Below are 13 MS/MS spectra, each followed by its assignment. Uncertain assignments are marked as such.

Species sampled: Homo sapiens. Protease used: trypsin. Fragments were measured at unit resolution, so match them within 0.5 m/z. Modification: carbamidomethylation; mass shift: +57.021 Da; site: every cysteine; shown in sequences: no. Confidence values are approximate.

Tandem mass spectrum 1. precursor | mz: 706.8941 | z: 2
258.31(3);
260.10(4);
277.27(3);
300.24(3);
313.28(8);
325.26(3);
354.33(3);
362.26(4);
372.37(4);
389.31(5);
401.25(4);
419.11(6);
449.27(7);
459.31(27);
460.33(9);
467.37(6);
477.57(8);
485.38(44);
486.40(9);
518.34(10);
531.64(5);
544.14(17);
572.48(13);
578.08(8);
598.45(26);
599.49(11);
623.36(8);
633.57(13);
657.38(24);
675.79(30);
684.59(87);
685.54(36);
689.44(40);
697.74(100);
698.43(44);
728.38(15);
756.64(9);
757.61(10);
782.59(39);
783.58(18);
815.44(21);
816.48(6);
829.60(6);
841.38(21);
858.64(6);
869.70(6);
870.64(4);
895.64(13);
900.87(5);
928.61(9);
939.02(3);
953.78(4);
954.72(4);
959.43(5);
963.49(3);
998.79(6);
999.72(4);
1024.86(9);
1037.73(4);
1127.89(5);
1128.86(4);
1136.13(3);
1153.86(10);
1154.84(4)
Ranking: not identified

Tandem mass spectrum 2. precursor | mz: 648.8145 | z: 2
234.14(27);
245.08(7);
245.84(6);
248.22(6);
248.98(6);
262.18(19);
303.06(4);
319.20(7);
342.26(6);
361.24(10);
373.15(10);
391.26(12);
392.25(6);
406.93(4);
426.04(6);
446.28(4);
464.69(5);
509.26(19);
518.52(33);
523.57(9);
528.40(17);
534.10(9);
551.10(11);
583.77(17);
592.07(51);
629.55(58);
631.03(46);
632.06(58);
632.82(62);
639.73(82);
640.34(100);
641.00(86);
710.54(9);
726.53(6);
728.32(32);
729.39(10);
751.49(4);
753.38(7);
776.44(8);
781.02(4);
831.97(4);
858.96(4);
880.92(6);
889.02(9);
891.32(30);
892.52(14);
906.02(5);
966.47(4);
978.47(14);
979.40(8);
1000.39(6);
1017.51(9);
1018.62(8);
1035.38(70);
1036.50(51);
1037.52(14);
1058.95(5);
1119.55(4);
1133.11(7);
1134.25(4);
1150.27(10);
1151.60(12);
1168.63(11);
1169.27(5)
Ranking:
1. NFGSYVTHE[Methyl]TK (0.90)
Chemical formula: C58H85N15O19 | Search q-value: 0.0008
Assigned peaks:
* 234.14 = a2
* 245.08 = b2-NH3
* 248.22 = y2
* 262.18 = b2
* 319.20 = b3
* 373.15 = y3-H2O
* 391.26 = y3
* 446.28 = y7 2+
* 509.26 = y9-H2O 2+
* 518.52 = y9 2+
* 528.40 = y4
* 551.10 = b5-H2O
* 592.07 = y10 2+
* 629.55 = y5
* 639.73 = precursor-H2O 2+
* 728.32 = y6
* 729.39 = y6 M+1
* 751.49 = b7-H2O
* 891.32 = y7
* 892.52 = y7 M+1
* 978.47 = y8
* 979.40 = y8 M+1
* 1017.51 = y9-H2O
* 1035.38 = y9
* 1036.50 = y9 M+1

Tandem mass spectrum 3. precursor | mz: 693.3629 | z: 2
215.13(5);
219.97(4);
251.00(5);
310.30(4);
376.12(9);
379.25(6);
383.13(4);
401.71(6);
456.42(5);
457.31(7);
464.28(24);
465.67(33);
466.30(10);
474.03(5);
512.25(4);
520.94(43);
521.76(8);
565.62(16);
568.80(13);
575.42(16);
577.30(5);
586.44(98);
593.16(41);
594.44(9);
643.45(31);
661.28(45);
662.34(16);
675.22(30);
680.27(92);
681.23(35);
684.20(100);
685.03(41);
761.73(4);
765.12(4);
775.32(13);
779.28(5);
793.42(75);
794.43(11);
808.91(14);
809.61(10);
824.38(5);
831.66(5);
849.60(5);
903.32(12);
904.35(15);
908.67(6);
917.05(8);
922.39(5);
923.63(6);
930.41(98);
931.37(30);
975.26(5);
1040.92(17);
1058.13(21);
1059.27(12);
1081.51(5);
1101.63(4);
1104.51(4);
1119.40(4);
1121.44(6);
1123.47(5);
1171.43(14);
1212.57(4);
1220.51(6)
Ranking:
1. TILQHLSEAW[Dioxidation]R (0.85)
Chemical formula: C61H96N18O19 | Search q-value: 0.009 | Organism: Homo sapiens
Assigned peaks:
* 215.13 = b2
* 310.30 = b3-H2O
* 376.12 = y2-NH3
* 456.42 = b4
* 464.28 = y3
* 465.67 = y7 2+
* 575.42 = b5-H2O or y4-H2O
* 586.44 = y9 2+
* 593.16 = y4
* 680.27 = y5
* 681.23 = y5 M+1
* 684.20 = precursor-H2O 2+
* 775.32 = b7-H2O or y6-H2O
* 793.42 = y6 or b7
* 904.35 = b8-H2O
* 922.39 = b8
* 930.41 = y7
* 931.37 = y7 M+1
* 1171.43 = y9

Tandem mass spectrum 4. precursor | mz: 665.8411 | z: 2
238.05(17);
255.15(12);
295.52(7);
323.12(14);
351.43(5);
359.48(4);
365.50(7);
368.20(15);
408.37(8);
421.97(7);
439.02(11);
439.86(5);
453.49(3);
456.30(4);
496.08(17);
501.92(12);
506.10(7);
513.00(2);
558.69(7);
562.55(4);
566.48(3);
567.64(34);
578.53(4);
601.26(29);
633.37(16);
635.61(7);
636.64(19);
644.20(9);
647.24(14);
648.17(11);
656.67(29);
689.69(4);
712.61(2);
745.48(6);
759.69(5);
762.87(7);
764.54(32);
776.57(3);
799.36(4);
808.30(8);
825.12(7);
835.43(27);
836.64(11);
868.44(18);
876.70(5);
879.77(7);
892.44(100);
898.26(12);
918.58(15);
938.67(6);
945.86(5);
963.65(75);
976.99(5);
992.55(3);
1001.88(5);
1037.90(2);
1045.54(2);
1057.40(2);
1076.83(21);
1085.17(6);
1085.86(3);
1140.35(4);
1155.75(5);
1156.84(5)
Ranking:
1. [Delta:H(2)C(2)]-NNLAGAEELFAR (0.85)
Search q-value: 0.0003 | Organism: Homo sapiens
Assigned peaks:
* 238.05 = b2-NH3
* 255.15 = b2
* 368.20 = b3
* 439.02 = b4
* 496.08 = b5
* 567.64 = b6
* 656.67 = precursor-H2O 2+
* 764.54 = y6
* 808.30 = b8-NH3
* 835.43 = y7
* 892.44 = y8
* 938.67 = b9
* 963.65 = y9
* 1076.83 = y10

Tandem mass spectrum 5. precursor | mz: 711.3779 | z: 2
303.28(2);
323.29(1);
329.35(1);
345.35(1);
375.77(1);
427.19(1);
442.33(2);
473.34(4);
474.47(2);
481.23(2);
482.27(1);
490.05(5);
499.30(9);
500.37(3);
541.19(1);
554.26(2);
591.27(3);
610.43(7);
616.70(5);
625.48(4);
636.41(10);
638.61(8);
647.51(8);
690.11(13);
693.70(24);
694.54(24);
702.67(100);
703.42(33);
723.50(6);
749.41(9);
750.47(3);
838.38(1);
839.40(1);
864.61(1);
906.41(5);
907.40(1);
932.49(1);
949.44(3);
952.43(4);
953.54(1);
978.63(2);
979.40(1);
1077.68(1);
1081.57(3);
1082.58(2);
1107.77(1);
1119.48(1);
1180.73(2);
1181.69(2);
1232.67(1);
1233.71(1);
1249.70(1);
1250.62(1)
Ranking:
1. [Delta:H(2)C(2)]-QSVENDIHGLRK (0.40)
Assigned peaks:
* 442.33 = a4
* 473.34 = y4
* 474.47 = y4 M+1
* 610.43 = y5
* 625.48 = y11-H2O 2+
* 638.61 = b11 2+
* 702.67 = precursor-H2O 2+
* 723.50 = y6
* 949.44 = b8
* 952.43 = y8
* 953.54 = y8 M+1
* 1081.57 = y9
* 1082.58 = y9 M+1
* 1180.73 = y10
* 1181.69 = y10 M+1

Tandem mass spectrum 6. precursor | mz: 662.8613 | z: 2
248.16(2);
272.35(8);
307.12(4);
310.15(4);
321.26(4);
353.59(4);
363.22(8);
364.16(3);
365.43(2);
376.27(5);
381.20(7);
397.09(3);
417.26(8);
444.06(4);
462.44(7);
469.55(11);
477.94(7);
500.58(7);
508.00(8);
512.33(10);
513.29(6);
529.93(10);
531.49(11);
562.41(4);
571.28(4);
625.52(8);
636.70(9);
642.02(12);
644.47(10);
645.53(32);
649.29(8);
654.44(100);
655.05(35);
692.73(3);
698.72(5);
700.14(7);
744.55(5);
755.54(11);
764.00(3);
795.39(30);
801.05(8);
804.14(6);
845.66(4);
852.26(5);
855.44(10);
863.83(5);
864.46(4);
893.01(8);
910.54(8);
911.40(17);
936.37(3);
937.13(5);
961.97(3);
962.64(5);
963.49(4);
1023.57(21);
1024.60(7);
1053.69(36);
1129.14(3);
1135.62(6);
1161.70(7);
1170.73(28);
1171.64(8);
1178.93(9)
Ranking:
1. [Delta:H(2)C(2)]-KFLDGIYVSEK (0.90)
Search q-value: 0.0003 | Organism: Homo sapiens
Assigned peaks:
* 363.22 = y3
* 462.44 = y4
* 512.33 = b4-H2O or y9 2+
* 625.52 = y5
* 795.39 = y7
* 845.66 = b7-H2O
* 910.54 = y8
* 962.64 = b8
* 963.49 = b8 M+1
* 1023.57 = y9
* 1024.60 = y9 M+1
* 1161.70 = b10-NH3
* 1170.73 = y10
* 1171.64 = y10 M+1

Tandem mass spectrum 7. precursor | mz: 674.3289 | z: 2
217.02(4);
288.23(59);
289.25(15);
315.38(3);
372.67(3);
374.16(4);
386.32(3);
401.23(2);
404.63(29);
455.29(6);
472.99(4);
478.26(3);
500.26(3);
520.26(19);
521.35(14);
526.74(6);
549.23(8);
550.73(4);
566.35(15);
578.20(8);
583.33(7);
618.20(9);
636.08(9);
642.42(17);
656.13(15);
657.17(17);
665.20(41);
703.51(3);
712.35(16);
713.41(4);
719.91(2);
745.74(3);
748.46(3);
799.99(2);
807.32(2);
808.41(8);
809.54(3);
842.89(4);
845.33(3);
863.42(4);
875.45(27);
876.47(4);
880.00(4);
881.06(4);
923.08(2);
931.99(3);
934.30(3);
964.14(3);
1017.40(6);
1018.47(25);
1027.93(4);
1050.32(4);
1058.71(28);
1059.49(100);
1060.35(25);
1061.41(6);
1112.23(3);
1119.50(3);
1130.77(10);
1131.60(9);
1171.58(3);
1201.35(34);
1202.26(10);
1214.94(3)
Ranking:
1. SEIE[Methyl]YYAM[Oxidation]LAK (0.90)
Chemical formula: C61H94N12O20S | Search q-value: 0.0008 | Organism: Homo sapiens
Assigned peaks:
* 217.02 = b2
* 455.29 = b4-H2O
* 478.26 = y4
* 549.23 = y5
* 566.35 = y9 2+
* 618.20 = b5-H2O
* 636.08 = b5
* 665.20 = precursor-H2O 2+
* 712.35 = y6
* 713.41 = y6 M+1
* 875.45 = y7
* 876.47 = y7 M+1
* 1017.40 = b8
* 1018.47 = y8
* 1201.35 = b10
* 1202.26 = b10 M+1

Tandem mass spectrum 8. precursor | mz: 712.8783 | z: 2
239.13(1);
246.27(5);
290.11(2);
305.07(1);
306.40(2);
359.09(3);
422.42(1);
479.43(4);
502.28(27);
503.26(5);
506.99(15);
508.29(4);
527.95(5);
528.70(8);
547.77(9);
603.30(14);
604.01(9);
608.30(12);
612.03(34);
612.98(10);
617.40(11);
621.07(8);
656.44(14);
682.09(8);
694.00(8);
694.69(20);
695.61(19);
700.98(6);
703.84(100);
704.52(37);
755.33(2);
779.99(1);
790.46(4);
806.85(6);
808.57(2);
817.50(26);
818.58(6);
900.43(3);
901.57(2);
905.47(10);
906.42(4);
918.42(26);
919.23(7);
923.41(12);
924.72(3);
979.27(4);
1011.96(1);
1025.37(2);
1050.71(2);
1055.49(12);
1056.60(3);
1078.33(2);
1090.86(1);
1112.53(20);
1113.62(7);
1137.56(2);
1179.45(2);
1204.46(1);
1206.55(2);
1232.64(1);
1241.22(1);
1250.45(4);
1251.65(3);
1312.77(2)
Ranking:
1. LAQGHTTVDE[Methyl]LAR (0.90)
Chemical formula: C60H101N19O21 | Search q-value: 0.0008 | Organism: Homo sapiens
Assigned peaks:
* 246.27 = y2
* 502.28 = y4
* 503.26 = y4 M+1
* 528.70 = y9 2+
* 547.77 = y10-H2O 2+
* 608.30 = b6
* 612.03 = y11-H2O 2+
* 617.40 = y5
* 621.07 = y11 2+
* 656.44 = y12 2+
* 703.84 = precursor-H2O 2+
* 790.46 = b8-H2O
* 817.50 = y7
* 818.58 = y7 M+1
* 900.43 = y8-H2O
* 905.47 = b9-H2O
* 918.42 = y8
* 919.23 = y8 M+1
* 923.41 = b9
* 1055.49 = y9
* 1056.60 = y9 M+1
* 1112.53 = y10
* 1113.62 = y10 M+1

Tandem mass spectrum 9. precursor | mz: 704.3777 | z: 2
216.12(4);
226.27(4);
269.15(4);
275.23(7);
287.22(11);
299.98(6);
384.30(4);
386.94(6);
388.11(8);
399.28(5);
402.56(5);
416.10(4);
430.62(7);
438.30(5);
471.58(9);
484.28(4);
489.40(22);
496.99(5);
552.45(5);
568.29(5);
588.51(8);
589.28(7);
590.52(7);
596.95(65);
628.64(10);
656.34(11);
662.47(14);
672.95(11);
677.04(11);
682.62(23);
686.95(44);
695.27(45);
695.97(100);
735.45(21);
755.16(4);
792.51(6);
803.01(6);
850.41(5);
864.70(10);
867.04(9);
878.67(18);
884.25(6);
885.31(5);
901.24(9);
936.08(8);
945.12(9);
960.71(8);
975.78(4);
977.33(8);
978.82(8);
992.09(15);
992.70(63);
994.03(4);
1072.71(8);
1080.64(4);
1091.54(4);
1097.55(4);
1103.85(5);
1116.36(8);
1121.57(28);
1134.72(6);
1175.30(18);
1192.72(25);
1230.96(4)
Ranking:
1. TNAENE[Methyl]FVTIKK (0.90)
Chemical formula: C62H102N16O21 | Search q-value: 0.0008 | Organism: Homo sapiens
Assigned peaks:
* 216.12 = b2
* 269.15 = b3-H2O
* 275.23 = y2
* 287.22 = b3
* 399.28 = b4-NH3
* 416.10 = b4
* 489.40 = y4
* 496.99 = y8 2+
* 588.51 = y5
* 596.95 = y10 2+
* 656.34 = b6-NH3
* 695.27 = precursor-H2O 2+
* 735.45 = y6
* 878.67 = y7
* 992.70 = y8
* 1121.57 = y9
* 1192.72 = y10

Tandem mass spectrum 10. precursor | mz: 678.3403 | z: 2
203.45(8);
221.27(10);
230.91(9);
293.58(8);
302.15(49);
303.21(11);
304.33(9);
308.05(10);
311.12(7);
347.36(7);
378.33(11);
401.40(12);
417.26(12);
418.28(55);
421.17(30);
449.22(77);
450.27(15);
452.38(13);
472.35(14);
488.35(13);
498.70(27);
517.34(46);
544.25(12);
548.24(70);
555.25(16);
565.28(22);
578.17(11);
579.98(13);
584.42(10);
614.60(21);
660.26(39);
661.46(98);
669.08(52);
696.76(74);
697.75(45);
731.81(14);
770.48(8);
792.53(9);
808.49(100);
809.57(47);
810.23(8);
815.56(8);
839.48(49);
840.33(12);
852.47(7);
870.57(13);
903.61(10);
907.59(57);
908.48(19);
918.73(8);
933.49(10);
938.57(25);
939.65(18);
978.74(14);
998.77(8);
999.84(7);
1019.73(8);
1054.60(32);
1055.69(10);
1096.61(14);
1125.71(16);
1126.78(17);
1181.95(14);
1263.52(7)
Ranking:
1. [Delta:H(2)C(2)]-GFAFVQYVNER (0.90)
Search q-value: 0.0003 | Organism: Homo sapiens
Assigned peaks:
* 302.15 = b3
* 418.28 = y3
* 449.22 = b4
* 450.27 = b4 M+1
* 517.34 = y4
* 548.24 = b5
* 669.08 = precursor-H2O 2+
* 808.49 = y6
* 809.57 = y6 M+1
* 839.48 = b7
* 840.33 = b7 M+1
* 907.59 = y7
* 908.48 = y7 M+1
* 938.57 = b8
* 939.65 = b8 M+1
* 1054.60 = y8
* 1055.69 = y8 M+1
* 1125.71 = y9

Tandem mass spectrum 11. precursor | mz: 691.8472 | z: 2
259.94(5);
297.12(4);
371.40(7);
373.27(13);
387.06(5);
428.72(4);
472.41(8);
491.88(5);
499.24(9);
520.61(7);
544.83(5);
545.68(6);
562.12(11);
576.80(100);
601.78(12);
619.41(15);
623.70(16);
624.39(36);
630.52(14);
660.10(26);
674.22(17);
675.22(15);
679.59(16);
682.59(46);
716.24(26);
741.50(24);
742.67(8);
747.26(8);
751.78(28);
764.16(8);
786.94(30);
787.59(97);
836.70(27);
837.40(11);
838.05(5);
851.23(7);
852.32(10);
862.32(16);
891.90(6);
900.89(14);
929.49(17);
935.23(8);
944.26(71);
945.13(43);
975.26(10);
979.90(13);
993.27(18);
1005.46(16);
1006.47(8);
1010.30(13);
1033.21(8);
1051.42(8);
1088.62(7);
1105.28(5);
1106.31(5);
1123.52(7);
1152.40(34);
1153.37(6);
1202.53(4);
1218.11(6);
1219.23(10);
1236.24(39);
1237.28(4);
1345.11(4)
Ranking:
1. TEM[Oxidation]E[Methyl]NEFVLIK (0.85)
Chemical formula: C61H99N13O21S | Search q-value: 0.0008 | Organism: Homo sapiens
Assigned peaks:
* 259.94 = y2
* 373.27 = y3
* 472.41 = y4
* 576.80 = y9 2+
* 619.41 = y5
* 682.59 = precursor-H2O 2+
* 764.16 = b6
* 862.32 = y7
* 993.27 = b8-NH3
* 1005.46 = y8
* 1006.47 = y8 M+1
* 1010.30 = b8
* 1105.28 = b9-H2O
* 1123.52 = b9
* 1152.40 = y9
* 1153.37 = y9 M+1
* 1236.24 = b10
* 1237.28 = b10 M+1

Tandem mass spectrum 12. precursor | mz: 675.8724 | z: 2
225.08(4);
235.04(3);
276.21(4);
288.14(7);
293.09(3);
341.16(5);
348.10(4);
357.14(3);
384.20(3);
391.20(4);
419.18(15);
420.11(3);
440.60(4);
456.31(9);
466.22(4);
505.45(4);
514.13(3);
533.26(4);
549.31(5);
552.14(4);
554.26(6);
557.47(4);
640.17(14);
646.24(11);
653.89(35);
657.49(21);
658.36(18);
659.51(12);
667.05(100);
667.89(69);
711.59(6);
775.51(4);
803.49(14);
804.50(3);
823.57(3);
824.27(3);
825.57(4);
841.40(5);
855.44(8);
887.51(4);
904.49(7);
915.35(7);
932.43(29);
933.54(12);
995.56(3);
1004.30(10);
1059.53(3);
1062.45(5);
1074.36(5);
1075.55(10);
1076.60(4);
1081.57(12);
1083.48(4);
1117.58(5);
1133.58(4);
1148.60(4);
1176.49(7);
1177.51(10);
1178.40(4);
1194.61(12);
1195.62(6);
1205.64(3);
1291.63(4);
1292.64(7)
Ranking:
1. RISGLIYEE[Methyl]TR (0.90)
Chemical formula: C59H99N17O19 | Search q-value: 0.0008 | Organism: Homo sapiens
Assigned peaks:
* 276.21 = y2
* 357.14 = b3
* 419.18 = y3
* 420.11 = y3 M+1
* 667.05 = precursor-H2O 2+
* 803.49 = b7
* 804.50 = b7 M+1
* 904.49 = a8
* 932.43 = b8
* 933.54 = b8 M+1
* 1075.55 = b9
* 1076.60 = b9 M+1
* 1081.57 = y9
* 1148.60 = a10
* 1177.51 = y10-NH3
* 1178.40 = y10-NH3 M+1
* 1194.61 = y10
* 1195.62 = y10 M+1

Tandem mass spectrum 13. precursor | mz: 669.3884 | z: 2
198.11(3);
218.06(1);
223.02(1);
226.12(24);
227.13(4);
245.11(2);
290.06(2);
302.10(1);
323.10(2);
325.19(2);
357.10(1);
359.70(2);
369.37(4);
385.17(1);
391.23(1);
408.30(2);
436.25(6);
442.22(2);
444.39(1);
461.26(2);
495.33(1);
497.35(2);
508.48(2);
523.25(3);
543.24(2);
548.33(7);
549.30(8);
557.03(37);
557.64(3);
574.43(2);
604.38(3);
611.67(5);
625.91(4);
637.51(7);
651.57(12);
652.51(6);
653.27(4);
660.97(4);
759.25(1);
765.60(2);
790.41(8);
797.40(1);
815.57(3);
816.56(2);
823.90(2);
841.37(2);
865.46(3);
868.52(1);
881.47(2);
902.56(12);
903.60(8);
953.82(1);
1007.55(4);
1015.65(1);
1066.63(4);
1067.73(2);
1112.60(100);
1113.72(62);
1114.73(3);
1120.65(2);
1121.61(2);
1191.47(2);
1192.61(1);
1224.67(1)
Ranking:
1. [Delta:H(2)C(2)]-AQPLSLEELLAK (0.85)
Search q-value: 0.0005 | Organism: Homo sapiens
Assigned peaks:
* 198.11 = a2
* 226.12 = b2
* 436.25 = b4
* 508.48 = y9 2+
* 523.25 = b5
* 557.03 = y10 2+
* 815.57 = y7
* 816.56 = y7 M+1
* 902.56 = y8
* 903.60 = y8 M+1
* 1007.55 = b9
* 1112.60 = y10
* 1113.72 = y10 M+1
* 1120.65 = b10
* 1121.61 = b10 M+1